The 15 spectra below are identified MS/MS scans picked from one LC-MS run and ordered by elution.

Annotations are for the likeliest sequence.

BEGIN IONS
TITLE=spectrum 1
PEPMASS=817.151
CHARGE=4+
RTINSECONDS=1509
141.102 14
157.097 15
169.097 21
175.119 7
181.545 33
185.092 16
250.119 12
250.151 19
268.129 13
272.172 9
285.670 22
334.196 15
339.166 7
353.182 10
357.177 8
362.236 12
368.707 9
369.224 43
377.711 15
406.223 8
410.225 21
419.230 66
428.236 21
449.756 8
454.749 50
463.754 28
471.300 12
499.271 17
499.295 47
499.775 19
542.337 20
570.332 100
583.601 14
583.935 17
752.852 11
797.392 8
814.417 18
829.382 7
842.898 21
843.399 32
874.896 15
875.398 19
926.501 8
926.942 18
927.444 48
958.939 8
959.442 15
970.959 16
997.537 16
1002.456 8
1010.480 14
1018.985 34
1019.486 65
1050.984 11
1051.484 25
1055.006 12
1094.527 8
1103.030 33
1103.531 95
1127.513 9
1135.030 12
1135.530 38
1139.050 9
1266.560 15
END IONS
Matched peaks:
- internal AP-CO, 141.102
- internal PS-CO, 157.097
- internal AP, 169.097
- y1, 175.119
- internal PS, 185.092
- b2 2+, 250.151
- y2, 272.172
- b3 2+, 285.670
- b4 2+, 334.196
- internal PAPS, 353.182
- internal APST, 357.177
- b1, 362.236
- b5-H2O 2+, 368.707
- b5 2+, 377.711
- b6-H2O 2+, 419.230
- b6 2+, 428.236
- b7-H2O 2+, 454.749
- b7 2+, 463.754
- a2, 471.300
- b8 2+, 499.271
- b2, 499.295
- b8 2+ 13C, 499.775
- a3, 542.337
- b3, 570.332
- y15 3+, 583.601
- y15 3+ 13C, 583.935
- y13 2+, 752.852
- y6-NH3, 797.392
- y6, 814.417
- y15-CH4SO 2+, 842.898
- y15-CH4SO 2+ 13C, 843.399
- y15 2+, 874.896
- y15 2+ 13C, 875.398
- b7, 926.501
- y17-CH4SO 2+, 926.942
- y17 2+, 958.939
- y17 2+ 13C, 959.442
- b8, 997.537
- y18 2+, 1002.456
- y19-CH4SO 2+, 1018.985
- y19-CH4SO 2+ 13C, 1019.486
- y19 2+, 1050.984
- y19 2+ 13C, 1051.484
- y21-CH4SO 2+, 1103.030
- y9-NH3, 1127.513
- y21 2+, 1135.030
Candidate: (+304.21)-GHAPSTAAPAPSPAPM(+15.99)SSSVQSDEERQPR (confidence 0.99)

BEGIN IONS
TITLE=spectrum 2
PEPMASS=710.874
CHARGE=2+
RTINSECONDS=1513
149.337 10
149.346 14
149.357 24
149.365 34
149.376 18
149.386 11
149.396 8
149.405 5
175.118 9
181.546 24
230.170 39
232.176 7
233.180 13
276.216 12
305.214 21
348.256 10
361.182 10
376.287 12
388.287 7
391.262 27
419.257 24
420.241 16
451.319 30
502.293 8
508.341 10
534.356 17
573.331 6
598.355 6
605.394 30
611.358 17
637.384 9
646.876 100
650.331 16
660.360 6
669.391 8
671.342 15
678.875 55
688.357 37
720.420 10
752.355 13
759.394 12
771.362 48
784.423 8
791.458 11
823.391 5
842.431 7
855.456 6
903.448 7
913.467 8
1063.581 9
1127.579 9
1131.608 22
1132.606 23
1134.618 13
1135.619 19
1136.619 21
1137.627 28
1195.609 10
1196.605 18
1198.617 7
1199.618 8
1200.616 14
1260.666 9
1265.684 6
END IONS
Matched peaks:
- cleaved tag, 305.214
- a1, 391.262
- b1, 419.257
- y1, 451.319
- b2-CH4SO, 502.293
- y2-CH4SO, 534.356
- b3-CH4SO, 573.331
- y2, 598.355
- y3-CH4SO, 605.394
- y3, 669.391
- precursor-CH4SO 2+, 678.875
- b4-CH4SO, 688.357
- y4-CH4SO, 720.420
- b4, 752.355
- b5-CH4SO, 759.394
- y4, 784.423
- y5-CH4SO, 791.458
- b5, 823.391
- y5, 855.456
Candidate: (+304.21)-NM(+15.99)ADAM(+15.99)K(+304.21) (confidence 0.90)

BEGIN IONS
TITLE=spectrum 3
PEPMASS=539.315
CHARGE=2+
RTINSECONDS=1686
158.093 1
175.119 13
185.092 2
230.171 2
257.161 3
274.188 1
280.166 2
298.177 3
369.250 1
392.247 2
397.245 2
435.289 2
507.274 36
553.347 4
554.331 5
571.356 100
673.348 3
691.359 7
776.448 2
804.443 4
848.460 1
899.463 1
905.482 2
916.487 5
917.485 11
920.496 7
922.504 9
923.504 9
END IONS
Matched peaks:
- y1-NH3, 158.093
- y1, 175.119
- internal PS, 185.092
- y2-NH3, 257.161
- y2, 274.188
- internal PSI-H2O, 280.166
- internal PSI, 298.177
- b1, 392.247
- internal PSIV, 397.245
- b2, 507.274
- y5-H2O, 553.347
- y5-NH3, 554.331
- y5, 571.356
- b4-H2O, 673.348
- b4, 691.359
- a5, 776.448
- b5, 804.443
Candidate: (+304.21)-SDPSIVR (confidence 0.99)

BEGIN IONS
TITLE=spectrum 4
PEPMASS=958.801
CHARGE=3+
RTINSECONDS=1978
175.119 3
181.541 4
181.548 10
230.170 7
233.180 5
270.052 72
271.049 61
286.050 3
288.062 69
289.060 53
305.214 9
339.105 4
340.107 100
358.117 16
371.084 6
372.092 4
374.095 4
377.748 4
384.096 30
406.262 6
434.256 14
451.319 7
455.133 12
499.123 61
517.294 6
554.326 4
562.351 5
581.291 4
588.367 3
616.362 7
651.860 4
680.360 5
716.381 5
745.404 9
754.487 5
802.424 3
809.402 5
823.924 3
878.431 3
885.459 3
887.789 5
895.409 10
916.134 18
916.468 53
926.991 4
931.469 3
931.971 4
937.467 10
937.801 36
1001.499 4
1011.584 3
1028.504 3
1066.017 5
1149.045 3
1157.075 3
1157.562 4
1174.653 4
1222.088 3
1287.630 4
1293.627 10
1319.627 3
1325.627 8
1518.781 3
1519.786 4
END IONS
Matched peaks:
- cleaved tag, 305.214
- y3 2+, 377.748
- a1, 406.262
- b1, 434.256
- y1, 451.319
- b2-CH4SO, 517.294
- b2, 581.291
- b3-CH4SO, 616.362
- y7 2+, 651.860
- b3, 680.360
- y8 2+, 716.381
- b4-CH4SO, 745.404
- y3, 754.487
- b5-CH4SO, 802.424
- b4, 809.402
- y10 2+, 823.924
- y13 2+, 931.469
- y13 2+ 13C, 931.971
- precursor-CH4SO 3+, 937.467
- y5, 1011.584
- y6, 1174.653
- y9, 1518.781
- y9 13C, 1519.786
Candidate: (+304.21)-EM(+15.99)VEGM(+15.99)GGTQSEQYQEFRK(+304.21) (confidence 0.90)

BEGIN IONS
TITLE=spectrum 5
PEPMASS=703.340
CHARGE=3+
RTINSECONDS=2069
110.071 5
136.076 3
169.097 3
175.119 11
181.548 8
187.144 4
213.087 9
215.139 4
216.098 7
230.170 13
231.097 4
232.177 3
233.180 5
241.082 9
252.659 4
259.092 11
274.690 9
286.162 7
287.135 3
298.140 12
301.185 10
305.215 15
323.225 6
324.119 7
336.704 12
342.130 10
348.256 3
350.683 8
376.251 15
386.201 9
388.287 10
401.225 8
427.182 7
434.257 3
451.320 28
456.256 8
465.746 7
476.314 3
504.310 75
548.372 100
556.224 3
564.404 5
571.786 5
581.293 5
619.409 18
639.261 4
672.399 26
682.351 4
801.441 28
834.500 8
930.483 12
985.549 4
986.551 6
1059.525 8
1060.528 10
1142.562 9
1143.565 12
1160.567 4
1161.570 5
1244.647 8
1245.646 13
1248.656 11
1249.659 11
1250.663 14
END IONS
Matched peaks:
- imm(H), 110.071
- y1, 175.119
- b2 2+, 286.162
- cleaved tag, 305.215
- b3 2+, 350.683
- b4 2+, 386.201
- b1, 434.257
- b7 2+, 571.786
- b3-H2O, 682.351
- b7, 1142.562
- b7 13C, 1143.565
Candidate: (+304.21)-EHEALEEATQSM(+15.99)WAR (confidence 0.90)

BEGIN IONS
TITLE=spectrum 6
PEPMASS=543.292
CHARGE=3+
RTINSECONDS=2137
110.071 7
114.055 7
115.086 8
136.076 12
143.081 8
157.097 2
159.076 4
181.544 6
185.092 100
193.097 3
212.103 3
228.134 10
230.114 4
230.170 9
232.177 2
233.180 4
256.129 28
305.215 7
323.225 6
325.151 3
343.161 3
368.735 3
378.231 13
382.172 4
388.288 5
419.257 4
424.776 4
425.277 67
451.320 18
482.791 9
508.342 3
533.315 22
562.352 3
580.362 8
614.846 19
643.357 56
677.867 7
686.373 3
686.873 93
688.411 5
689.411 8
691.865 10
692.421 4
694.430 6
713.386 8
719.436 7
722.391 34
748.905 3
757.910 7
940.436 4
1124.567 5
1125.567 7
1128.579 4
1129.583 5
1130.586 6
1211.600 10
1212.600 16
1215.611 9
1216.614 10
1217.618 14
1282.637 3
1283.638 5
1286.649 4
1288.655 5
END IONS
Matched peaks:
- b1, 114.055
- internal AA-CO, 115.086
- imm(Y), 136.076
- internal AA, 143.081
- a2, 157.097
- internal AS, 159.076
- b2, 185.092
- internal AAS-H2O, 212.103
- a3, 228.134
- internal AAS, 230.114
- b3, 256.129
- cleaved tag, 305.215
- b4-H2O, 325.151
- b4, 343.161
- y3 2+, 368.735
- b5-H2O, 382.172
- y4 2+, 425.277
- y1, 451.320
- y5 2+, 482.791
- y6 2+, 533.315
- y2-H2O, 562.352
- y2, 580.362
- y7 2+, 614.846
- y8 2+, 643.357
- y9-H2O 2+, 677.867
- y9 2+, 686.873
- y10-H2O 2+, 713.386
- y3-NH3, 719.436
- y10 2+, 722.391
- y11-H2O 2+, 748.905
- y11 2+, 757.910
Candidate: (+42.01)-AAASGYTDLREK(+304.21) (confidence 0.99)

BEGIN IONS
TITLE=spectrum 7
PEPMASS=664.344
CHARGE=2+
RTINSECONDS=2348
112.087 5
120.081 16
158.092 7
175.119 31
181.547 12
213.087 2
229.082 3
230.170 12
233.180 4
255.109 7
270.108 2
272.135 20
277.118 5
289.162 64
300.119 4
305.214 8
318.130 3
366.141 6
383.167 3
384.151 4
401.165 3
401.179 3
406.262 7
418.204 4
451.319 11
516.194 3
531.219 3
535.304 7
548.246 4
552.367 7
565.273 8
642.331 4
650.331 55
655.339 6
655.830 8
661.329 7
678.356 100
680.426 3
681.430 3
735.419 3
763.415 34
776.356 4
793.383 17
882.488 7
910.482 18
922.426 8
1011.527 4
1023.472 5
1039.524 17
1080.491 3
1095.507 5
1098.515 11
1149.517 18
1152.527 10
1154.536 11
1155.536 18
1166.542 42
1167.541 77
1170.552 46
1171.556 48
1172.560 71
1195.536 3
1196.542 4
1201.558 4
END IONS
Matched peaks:
- imm(R-NH3), 112.087
- imm(F), 120.081
- y1-NH3, 158.092
- y1, 175.119
- y2-NH3, 272.135
- internal FE, 277.118
- y2, 289.162
- cleaved tag, 305.214
- y3-NH3, 401.179
- b1, 406.262
- y3, 418.204
- b2, 535.304
- y4-NH3, 548.246
- y4, 565.273
- b3, 650.331
- precursor-H2O 2+, 655.339
- precursor-NH3 2+, 655.830
- y5-NH3, 661.329
- y5, 678.356
- a4, 735.419
- b4, 763.415
- y6-NH3, 776.356
- y6, 793.383
- a5, 882.488
- b5, 910.482
- y7, 922.426
- a6, 1011.527
- b6, 1039.524
Candidate: (+304.21)-TEDLFENR (confidence 0.99)

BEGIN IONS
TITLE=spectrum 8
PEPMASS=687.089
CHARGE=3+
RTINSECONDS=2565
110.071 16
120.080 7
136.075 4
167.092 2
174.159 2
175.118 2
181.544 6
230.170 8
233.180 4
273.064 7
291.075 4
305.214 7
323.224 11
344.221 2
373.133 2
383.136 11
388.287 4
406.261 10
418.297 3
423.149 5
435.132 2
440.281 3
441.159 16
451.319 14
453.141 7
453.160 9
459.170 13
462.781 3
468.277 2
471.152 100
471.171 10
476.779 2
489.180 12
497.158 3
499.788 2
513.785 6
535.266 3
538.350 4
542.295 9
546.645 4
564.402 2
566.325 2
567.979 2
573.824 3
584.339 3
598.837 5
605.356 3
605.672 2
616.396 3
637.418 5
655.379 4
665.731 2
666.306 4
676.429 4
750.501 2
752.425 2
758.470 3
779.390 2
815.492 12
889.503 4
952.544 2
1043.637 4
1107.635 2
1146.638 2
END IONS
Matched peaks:
- imm(H), 110.071
- cleaved tag, 305.214
- b1, 418.297
- y1, 451.319
- b8 2+, 513.785
- y2, 538.350
- b9 2+, 542.295
- b10 2+, 598.837
- y3, 637.418
- b11 2+, 655.379
- y4, 750.501
- b7, 889.503
Candidate: (+304.21)-LAQGSGAHGLLIVSK(+304.21) (confidence 0.99)

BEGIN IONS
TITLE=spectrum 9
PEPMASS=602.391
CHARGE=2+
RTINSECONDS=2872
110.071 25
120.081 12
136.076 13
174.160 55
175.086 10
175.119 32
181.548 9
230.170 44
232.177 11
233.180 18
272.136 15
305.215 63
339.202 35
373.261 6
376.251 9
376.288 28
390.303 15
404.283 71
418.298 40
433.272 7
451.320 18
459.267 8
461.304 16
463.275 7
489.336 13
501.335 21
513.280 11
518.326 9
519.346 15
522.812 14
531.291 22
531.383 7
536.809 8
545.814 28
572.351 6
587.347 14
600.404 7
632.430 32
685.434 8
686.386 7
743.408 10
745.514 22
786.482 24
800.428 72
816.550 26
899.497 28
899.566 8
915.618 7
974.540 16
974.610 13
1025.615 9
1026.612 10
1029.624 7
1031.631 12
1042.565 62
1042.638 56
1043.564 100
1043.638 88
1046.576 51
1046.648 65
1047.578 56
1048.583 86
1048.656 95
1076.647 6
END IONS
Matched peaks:
- y1, 175.119
- y2-NH3, 272.136
- cleaved tag, 305.215
- a1, 390.303
- b1, 418.298
- y4, 459.267
- b2-H2O, 501.335
- b2, 519.346
- y5, 572.351
- b3, 632.430
- y6, 685.434
- b4, 745.514
- y7, 786.482
- b5, 816.550
- b6, 915.618
Candidate: (+304.21)-LTILAVNR (confidence 0.99)

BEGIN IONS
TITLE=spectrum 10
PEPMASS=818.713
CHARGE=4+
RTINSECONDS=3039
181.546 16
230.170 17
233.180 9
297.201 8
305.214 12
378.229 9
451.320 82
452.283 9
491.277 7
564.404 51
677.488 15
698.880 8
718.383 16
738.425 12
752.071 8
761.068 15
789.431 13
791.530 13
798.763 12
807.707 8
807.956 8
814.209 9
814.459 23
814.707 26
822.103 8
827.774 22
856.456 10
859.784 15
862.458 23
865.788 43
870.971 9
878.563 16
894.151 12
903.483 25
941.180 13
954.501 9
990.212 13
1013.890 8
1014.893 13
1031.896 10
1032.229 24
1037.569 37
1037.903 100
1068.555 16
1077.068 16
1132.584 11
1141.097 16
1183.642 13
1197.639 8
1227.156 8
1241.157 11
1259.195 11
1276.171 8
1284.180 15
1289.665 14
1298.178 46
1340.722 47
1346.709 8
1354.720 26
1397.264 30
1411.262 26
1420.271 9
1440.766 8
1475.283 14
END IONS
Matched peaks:
- cleaved tag, 305.214
- b3 2+, 378.229
- y1, 451.320
- b1, 452.283
- b5 2+, 491.277
- y2, 564.404
- y3, 677.488
- b9 2+, 698.880
- b16 3+, 718.383
- b3-NH3, 738.425
- b17 3+, 761.068
- y4, 791.530
- b18 3+, 798.763
- precursor-H2O 4+, 814.209
- precursor-NH3 4+, 814.459
- precursor-NH3 4+ 13C, 814.707
- b19 3+, 827.774
- b12-NH3 2+, 862.458
- b20 3+, 865.788
- b12 2+, 870.971
- y5, 878.563
- b21 3+, 903.483
- b22 3+, 941.180
- b14-NH3 2+, 954.501
- b16-NH3 2+, 1068.555
- b16 2+, 1077.068
- b17-NH3 2+, 1132.584
- b17 2+, 1141.097
- b18 2+, 1197.639
- b19 2+, 1241.157
- y20 2+, 1259.195
- b20-NH3 2+, 1289.665
- b20 2+, 1298.178
- b21 2+, 1354.720
- b22 2+, 1411.262
Candidate: (+304.21)-FFRPENTTVSTRPSVEQLSNLIK(+304.21) (confidence 0.99)

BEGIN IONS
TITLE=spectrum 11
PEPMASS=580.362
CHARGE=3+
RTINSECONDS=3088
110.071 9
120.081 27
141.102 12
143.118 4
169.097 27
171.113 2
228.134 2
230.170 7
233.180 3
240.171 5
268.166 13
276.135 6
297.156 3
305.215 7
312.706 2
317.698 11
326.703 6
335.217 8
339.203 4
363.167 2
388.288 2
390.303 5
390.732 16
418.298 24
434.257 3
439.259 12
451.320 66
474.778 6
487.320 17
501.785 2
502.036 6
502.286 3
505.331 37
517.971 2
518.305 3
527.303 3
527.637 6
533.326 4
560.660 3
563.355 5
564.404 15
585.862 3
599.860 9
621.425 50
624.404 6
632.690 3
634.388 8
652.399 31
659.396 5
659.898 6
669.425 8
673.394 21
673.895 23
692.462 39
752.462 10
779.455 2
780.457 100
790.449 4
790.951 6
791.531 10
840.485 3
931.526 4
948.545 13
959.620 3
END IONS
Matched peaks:
- imm(F), 120.081
- internal PA-CO, 141.102
- internal AV-CO, 143.118
- internal PA, 169.097
- internal AV, 171.113
- internal VAG, 228.134
- internal PAV, 268.166
- internal FQ, 276.135
- internal QPA, 297.156
- cleaved tag, 305.215
- internal PAVA, 339.203
- internal SFQ, 363.167
- a1, 390.303
- b1, 418.298
- y1, 451.320
- b2-H2O, 487.320
- b2, 505.331
- y2, 564.404
- y3, 621.425
- a3, 624.404
- b3-H2O, 634.388
- b3, 652.399
- y4, 692.462
- a4, 752.462
- b4, 780.457
- y5, 791.531
- b6-NH3, 931.526
- b6, 948.545
- y7, 959.620
Candidate: (+304.21)-ISFQPAVAGIK(+304.21) (confidence 0.99)

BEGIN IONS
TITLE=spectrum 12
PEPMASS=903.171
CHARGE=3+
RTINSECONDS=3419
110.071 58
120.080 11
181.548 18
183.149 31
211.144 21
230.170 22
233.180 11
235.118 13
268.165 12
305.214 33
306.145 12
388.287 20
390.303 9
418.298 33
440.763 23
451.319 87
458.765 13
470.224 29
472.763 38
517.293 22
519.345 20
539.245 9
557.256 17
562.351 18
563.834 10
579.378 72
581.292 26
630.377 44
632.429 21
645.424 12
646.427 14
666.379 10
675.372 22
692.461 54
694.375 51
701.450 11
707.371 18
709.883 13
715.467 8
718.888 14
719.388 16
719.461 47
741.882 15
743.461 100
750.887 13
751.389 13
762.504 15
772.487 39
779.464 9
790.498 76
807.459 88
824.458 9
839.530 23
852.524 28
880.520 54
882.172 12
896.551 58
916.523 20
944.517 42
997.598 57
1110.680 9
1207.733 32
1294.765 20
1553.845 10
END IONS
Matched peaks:
- imm(H), 110.071
- imm(F), 120.080
- internal PL-CO, 183.149
- internal PL, 211.144
- internal HP, 235.118
- internal PLG, 268.165
- cleaved tag, 305.214
- internal TGF, 306.145
- y1, 451.319
- internal PLGSD, 470.224
- b5 2+, 472.763
- b2-CH4SO, 517.293
- internal PLGSDS, 557.256
- y2-NH3, 562.351
- y2, 579.378
- b2, 581.292
- b3-CH4SO, 630.377
- a3, 666.379
- y3, 692.461
- b3, 694.375
- b10 2+, 707.371
- b11-H2O 2+, 741.882
- b4-CH4SO, 743.461
- b11 2+, 750.887
- b11 2+ 13C, 751.389
- a4, 779.464
- b4, 807.459
- y4, 839.530
- b5-CH4SO, 880.520
- y5, 896.551
- a5, 916.523
- b5, 944.517
- y6, 997.598
- y7, 1110.680
- y8, 1207.733
- y9, 1294.765
- y12, 1553.845
Candidate: (+304.21)-M(+15.99)ELLHPLGSDSPITGFLQK(+304.21) (confidence 0.99)

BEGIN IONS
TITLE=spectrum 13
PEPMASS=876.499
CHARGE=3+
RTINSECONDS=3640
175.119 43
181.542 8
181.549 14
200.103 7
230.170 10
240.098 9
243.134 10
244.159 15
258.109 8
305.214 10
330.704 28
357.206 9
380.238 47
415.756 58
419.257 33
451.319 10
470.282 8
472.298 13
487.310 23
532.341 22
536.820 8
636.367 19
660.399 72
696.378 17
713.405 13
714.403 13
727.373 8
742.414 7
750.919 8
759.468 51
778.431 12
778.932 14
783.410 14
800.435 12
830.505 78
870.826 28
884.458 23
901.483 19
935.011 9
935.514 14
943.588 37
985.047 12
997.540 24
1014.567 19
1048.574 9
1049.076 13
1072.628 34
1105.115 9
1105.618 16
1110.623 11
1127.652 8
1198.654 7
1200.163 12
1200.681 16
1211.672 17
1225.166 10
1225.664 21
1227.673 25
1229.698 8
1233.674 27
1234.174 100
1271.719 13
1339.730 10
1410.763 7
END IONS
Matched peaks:
- y1, 175.119
- internal QA, 200.103
- internal EQ-H2O, 240.098
- internal LE, 243.134
- y4 2+, 244.159
- internal EQ, 258.109
- cleaved tag, 305.214
- y6 2+, 357.206
- b1, 419.257
- y4-NH3, 470.282
- y4, 487.310
- b2, 532.341
- b3, 660.399
- y6-NH3, 696.378
- y6, 713.405
- y13 2+, 714.403
- b4, 759.468
- y14 2+, 778.431
- y14 2+ 13C, 778.932
- y7-NH3, 783.410
- y7, 800.435
- b5, 830.505
- precursor-NH3 3+, 870.826
- y8-NH3, 884.458
- y8, 901.483
- y17 2+, 935.011
- y17 2+ 13C, 935.514
- b6, 943.588
- y9-NH3, 997.540
- y9, 1014.567
- y19 2+, 1048.574
- y19 2+ 13C, 1049.076
- b7, 1072.628
- y20 2+, 1105.115
- y20 2+ 13C, 1105.618
- y10-NH3, 1110.623
- y10, 1127.652
- b8, 1200.681
- y11-NH3, 1211.672
- b9, 1271.719
- y12-NH3, 1339.730
- y13-NH3, 1410.763
Candidate: (+304.21)-NLQVALEQAQTILTSPEVGRR (confidence 0.99)

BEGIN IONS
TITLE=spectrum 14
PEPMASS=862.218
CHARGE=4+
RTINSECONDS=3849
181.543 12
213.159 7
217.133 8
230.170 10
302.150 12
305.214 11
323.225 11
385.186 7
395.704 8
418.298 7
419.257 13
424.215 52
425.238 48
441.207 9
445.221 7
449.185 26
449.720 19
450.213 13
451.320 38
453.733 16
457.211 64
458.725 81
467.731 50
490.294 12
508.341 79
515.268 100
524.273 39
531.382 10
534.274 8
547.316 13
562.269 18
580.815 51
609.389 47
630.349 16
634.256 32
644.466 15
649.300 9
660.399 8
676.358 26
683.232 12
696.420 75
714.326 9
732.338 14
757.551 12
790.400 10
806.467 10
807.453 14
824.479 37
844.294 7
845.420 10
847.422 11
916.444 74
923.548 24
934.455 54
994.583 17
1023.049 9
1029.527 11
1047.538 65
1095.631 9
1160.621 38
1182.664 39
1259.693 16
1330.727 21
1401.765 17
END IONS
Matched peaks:
- internal LV, 213.159
- internal PFG, 302.150
- cleaved tag, 305.214
- b1, 419.257
- internal PFGM(+15.99), 449.185
- y1, 451.320
- b2, 490.294
- y2, 508.341
- b3, 547.316
- internal PFGM(+15.99)L, 562.269
- y3, 609.389
- internal PFGM(+15.99)LS, 649.300
- b4, 676.358
- y4, 696.420
- b5, 790.400
- y5-H2O, 806.467
- y5-NH3, 807.453
- y5, 824.479
- b6, 847.422
- b7-H2O, 916.444
- y6, 923.548
- b7, 934.455
- y7, 994.583
- y17 2+, 1023.049
- b8-H2O, 1029.527
- b8, 1047.538
- y8, 1095.631
- b9, 1160.621
- y9, 1182.664
- b10, 1259.693
- b11, 1330.727
- b12, 1401.765
Candidate: (+304.21)-NAGENGSLLVAAPFGM(+15.99)LSTISTAVQSTGK(+304.21) (confidence 0.99)

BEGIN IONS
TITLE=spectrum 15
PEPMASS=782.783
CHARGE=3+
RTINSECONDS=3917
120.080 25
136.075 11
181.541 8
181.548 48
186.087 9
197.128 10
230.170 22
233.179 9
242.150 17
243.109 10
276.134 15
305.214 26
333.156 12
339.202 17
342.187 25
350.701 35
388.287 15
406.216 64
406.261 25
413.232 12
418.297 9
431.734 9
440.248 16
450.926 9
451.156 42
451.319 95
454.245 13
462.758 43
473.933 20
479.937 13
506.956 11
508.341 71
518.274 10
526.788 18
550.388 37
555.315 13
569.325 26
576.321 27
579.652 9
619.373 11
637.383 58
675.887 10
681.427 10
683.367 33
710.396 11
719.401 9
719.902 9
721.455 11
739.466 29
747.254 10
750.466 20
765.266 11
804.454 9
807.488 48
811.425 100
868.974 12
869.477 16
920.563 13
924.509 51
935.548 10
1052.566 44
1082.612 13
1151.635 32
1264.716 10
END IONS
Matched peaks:
- imm(F), 120.080
- imm(Y), 136.075
- internal QG, 186.087
- internal QL, 242.150
- internal NQ, 243.109
- internal FQ, 276.134
- cleaved tag, 305.214
- internal FQG, 333.156
- b1, 406.261
- y1, 451.319
- y2, 508.341
- b2, 569.325
- y3-H2O, 619.373
- y3, 637.383
- b3, 683.367
- y4, 750.466
- y5, 807.488
- b4, 811.425
- b5, 924.509
- y6, 935.548
- b6, 1052.566
- y7, 1082.612
- b7, 1151.635
- b8, 1264.716
Candidate: (+304.21)-TYNQLQVIFQGIEGK(+304.21) (confidence 0.99)

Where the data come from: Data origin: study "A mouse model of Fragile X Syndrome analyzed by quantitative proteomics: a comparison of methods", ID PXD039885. The sample derives from Mus musculus. Cryopulverized cerebellum lysed by sonication, DTT/CAA, SP3 cleanup and on-bead Trypsin/LysC digestion; TMTpro labeling and high pH reverse phase fractionation; EASY-nLC 1200, 50 cm EASY-Spray column, Orbitrap Eclipse with MS2, SPS-MS3 or RTS-MS3 acquisition. Proteolysis: trypsin. MS/MS on Orbitrap Eclipse, fragmentation by HCD.